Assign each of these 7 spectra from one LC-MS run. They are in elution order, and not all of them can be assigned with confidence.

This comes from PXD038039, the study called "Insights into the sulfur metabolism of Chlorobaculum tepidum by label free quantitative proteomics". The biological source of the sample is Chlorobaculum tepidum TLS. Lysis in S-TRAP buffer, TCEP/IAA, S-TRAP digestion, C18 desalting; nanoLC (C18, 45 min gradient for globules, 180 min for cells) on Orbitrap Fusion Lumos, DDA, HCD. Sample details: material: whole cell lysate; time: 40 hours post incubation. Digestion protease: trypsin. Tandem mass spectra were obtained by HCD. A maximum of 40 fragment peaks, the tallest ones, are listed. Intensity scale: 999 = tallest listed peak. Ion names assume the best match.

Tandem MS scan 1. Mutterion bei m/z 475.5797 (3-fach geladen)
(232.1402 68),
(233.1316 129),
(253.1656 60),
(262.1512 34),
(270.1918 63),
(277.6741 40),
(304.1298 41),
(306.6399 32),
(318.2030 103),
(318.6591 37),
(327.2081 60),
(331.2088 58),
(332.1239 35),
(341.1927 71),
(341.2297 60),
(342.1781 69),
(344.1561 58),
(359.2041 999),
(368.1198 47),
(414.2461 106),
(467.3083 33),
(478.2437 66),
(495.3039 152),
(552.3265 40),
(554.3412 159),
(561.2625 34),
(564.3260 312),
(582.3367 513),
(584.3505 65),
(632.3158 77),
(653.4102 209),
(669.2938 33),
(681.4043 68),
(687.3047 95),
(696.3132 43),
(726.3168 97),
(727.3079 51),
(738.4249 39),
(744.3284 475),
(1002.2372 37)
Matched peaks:
262.1512: y2 +SR
359.2041: y3 +P
561.2625: y5 +SD
687.3047: y7 +GS[Dehydrated]
344.1561: y7(2+)
744.3284: y8 +G
270.1918: b2 +LR
341.2297: b3 +A
495.3039: b5 +PG
582.3367: b6 +S
681.4043: b7 +V
738.4249: b8 +G
341.1927: y3-H2O
342.1781: y3-NH3
306.6399: y6-H2O(2+)
669.2938: y7-H2O
726.3168: y8-H2O
727.3079: y8-NH3
253.1656: b2-NH3
564.3260: b6-H2O
467.3083: a5
554.3412: a6
653.4102: a7
Putative peptide: LRAPGSVGGS[Dehydrated]SDPSR
Confidence: 70%
Could also be: LRAPGSVGGSSD[Dehydrated]PSR, 10%; LRAPGSVGGSS[Dehydrated]DPSR, 5%
Localization is not certain.

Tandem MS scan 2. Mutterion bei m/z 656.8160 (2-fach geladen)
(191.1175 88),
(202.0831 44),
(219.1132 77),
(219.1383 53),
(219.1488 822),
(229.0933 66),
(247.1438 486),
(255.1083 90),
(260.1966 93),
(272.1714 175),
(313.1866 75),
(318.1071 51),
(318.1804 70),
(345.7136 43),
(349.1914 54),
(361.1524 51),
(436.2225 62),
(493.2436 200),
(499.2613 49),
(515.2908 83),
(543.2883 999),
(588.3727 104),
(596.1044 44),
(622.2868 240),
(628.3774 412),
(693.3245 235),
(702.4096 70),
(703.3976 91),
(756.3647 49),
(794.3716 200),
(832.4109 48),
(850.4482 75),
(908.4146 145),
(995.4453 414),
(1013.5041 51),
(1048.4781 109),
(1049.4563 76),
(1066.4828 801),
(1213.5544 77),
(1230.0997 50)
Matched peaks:
260.1966: y2 +IK
588.3727: y5 +SQL
703.3976: y6 +N[Deamidated]
850.4482: y7 +M[Oxidation]
1013.5041: y8 +Y
832.4109: y7-H2O
Putative peptide: AGGNYM[Oxidation]N[Deamidated]SQLIK
Confidence: 80%
Could also be: something unlisted, 20%

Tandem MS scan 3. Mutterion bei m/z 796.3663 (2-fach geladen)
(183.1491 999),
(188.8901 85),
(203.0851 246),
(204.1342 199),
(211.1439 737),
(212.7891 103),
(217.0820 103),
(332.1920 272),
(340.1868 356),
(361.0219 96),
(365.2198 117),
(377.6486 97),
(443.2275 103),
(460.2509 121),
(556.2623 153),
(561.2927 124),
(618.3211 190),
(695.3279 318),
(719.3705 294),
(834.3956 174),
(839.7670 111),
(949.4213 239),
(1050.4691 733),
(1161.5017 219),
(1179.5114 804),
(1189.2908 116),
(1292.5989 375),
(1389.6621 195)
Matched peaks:
204.1342: y2 +GK
332.1920: y4 +GA
460.2509: y5 +Q
618.3211: y7 +GT
719.3705: y8 +T
834.3956: y9 +D
949.4213: y10 +D
1050.4691: y11 +T
1179.5114: y12 +E
1292.5989: y13 +L
695.3279: y14(2+) +P
203.0851: b2 +AM
443.2275: y5-NH3
1161.5017: y12-H2O
183.1491: int. PL-CO
211.1439: int. PL
217.0820: int. TD
340.1868: int. PLE
556.2623: int. PLETD
Putative peptide: AMPLETDDTGTQGAGK
Confidence: 99%

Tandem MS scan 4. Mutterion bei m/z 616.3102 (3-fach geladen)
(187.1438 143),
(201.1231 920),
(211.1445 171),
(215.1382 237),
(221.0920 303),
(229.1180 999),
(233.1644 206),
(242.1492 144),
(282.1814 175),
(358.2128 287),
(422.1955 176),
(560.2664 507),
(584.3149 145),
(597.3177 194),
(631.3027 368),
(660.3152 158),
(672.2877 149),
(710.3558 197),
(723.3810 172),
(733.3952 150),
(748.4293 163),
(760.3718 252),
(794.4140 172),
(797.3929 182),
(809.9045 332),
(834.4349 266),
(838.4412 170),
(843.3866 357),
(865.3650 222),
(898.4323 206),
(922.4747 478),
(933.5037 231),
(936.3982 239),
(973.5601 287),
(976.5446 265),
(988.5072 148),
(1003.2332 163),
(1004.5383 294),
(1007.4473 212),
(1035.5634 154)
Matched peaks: none
Putative peptide: none found

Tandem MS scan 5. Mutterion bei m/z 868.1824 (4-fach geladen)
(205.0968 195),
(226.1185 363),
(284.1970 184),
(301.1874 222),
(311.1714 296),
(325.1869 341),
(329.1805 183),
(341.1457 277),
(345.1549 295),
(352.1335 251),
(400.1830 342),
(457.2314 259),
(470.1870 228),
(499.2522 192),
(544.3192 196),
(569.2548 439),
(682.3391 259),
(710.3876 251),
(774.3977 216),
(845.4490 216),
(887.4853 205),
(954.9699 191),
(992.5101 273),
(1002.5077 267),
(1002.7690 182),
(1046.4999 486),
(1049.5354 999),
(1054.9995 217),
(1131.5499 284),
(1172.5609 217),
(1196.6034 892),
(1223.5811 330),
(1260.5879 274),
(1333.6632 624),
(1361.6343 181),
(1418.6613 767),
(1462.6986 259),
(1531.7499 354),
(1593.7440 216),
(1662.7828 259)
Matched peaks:
301.1874: y3 +GPK
774.3977: y7
887.4853: y8 +L
1002.5077: y9 +D
1131.5499: y10 +E
1260.5879: y11 +E
1361.6343: y12 +T
1418.6613: y13 +G
1531.7499: y14 +L
1662.7828: y15 +M
1172.5609: y21(2+)
329.1805: b3 +LSQ
311.1714: b3-H2O
1333.6632: b13-NH3
325.1869: int. PLN
341.1457: int. PQD
457.2314: int. DEVI
470.1870: int. PQDE
569.2548: int. PQDEV
682.3391: int. PQDEVI
Putative peptide: LSQPLNISNASPQDEVIMLGTEEDLDETKGPK isolated at M+1
Confidence: 85%
Could also be: something unlisted, 15%

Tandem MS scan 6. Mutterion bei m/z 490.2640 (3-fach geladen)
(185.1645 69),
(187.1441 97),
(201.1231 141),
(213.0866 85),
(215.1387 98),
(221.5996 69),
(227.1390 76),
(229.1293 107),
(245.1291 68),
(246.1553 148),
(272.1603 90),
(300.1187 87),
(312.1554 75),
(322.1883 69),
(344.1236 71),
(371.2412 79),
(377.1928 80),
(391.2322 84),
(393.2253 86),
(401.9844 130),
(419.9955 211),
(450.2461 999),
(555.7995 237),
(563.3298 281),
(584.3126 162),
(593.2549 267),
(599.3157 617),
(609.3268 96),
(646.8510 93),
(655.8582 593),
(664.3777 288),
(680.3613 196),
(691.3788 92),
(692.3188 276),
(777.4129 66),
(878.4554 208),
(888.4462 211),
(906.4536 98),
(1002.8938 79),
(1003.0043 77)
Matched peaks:
246.1553: y2 +AR
393.2253: y3 +F
450.2461: y4 +G
563.3298: y5 +I
664.3777: y6 +T
555.7995: y10(2+)
599.3157: y11(2+) +S
655.8582: y12(2+) +L
691.3788: y13(2+) +A
272.1603: b3 +SAL
593.2549: b6 +SPD[Cation:Na]
692.3188: b7 +V
906.4536: b9 +LT
229.1293: y2-NH3
646.8510: y12-H2O(2+)
888.4462: b9-H2O
878.4554: a9
187.1441: int. LT-CO
201.1231: int. LS
215.1387: int. LT
Putative peptide: SALSPDVLTIGFAR and a sodium ion in place of a proton (+21.982 Da), position not fixed by the fragments
Confidence: 90%

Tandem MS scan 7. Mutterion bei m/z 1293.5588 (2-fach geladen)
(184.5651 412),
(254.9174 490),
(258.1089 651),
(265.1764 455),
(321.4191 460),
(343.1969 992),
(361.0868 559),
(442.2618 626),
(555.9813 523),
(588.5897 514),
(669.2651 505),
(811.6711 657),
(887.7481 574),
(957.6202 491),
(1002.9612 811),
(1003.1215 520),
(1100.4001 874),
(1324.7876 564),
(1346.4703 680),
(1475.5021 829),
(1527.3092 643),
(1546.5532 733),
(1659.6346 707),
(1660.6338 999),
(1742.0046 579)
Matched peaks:
1100.4001: y10
1346.4703: y12 +MD
1475.5021: y13 +E
1546.5532: y14 +A
1659.6346: y15 +L
343.1969: b3 +TLQ
442.2618: b4 +V
1660.6338: y15+i
Putative peptide: TLQVEQEVLAEMDEAAEEETAND with a sodium ion in place of a proton (+21.982 Da) (unlocalised)
Confidence: 40%
Could also be: something unlisted, 60%